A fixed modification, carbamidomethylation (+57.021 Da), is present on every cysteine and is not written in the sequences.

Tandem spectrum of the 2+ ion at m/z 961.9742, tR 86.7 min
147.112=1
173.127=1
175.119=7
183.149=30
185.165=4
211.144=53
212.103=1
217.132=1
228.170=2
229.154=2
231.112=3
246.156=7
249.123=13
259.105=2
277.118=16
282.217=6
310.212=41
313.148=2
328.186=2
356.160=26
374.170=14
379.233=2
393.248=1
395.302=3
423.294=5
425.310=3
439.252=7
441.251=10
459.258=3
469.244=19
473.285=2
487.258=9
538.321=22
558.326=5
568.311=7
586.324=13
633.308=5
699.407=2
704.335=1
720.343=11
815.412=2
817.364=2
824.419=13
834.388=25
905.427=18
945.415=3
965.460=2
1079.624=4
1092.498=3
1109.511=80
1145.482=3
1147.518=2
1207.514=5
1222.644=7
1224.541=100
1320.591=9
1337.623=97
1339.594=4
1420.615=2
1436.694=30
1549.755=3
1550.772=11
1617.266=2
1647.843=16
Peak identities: y1 = 175.119, y2 = 246.156, y4 = 473.285, y5 = 633.308, y6 = 720.343, y7 = 834.388, y8 = 905.427, y10 = 1109.511, y11 = 1224.541, y12 = 1337.623, y13 = 1436.694, b2 = 277.118, b3 = 374.170, b4 = 487.258, b5 = 586.324, b6 = 699.407, y7-NH3 = 817.364, y9-NH3 = 945.415, y10-NH3 = 1092.498, y11-NH3 = 1207.514, y12-NH3 = 1320.591, y15-NH3^2 = 815.412, b2-H2O = 259.105, b3-H2O = 356.160, b4-H2O = 469.244, b5-H2O = 568.311, a2 = 249.123, a4 = 459.258, a5 = 558.326, int PL-CO = 183.149, int PL = 211.144, int PLV = 310.212, int VLD = 328.186, int PLVL = 423.294, int PLVLD = 538.321
Hits:
1) EFPLVLDFGANSCNIAR	99%
Mods: only the fixed ones
Elemental formula: C85H131N23O26S
Theoretical neutral mass: 1921.9356 Da
Mass error: -0.9 ppm
Share of listed intensity explained: 85%
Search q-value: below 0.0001
Protein's organism: Sordaria macrospora
Observed mass: 1921.934 Da
Residues whose order the peaks leave open: E1-F2, F8-G9, N14-I15

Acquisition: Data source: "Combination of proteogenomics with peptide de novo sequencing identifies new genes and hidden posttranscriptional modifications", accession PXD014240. The biological source of the sample is Sordaria macrospora. Conditions of this sample: strain: R19027 (wild type); genotype: wild type; genome: PRJNA391581; material: mycelium; time: 7 days; medium: BMM liquid medium; method: trypsin digestion, pH 8. Digestion protease: trypsin.